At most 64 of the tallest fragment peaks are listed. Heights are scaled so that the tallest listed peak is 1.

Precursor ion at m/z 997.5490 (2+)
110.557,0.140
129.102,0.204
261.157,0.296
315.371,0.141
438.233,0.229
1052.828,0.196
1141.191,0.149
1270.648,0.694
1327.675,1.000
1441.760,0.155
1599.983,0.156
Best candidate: GVANLVLGPGATVGDELAVNK
Match confidence: tentative, 60%
Neutral mass: 1993.083 Da
Marked peaks:
- a2, 129.102
- y2, 261.157
- b5-NH3, 438.233
- y13, 1270.648
- y14, 1327.675

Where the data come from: Species of origin: Bacillus subtilis subsp. subtilis str. 168. Protease for the digest: trypsin. Instrument used: Q Exactive.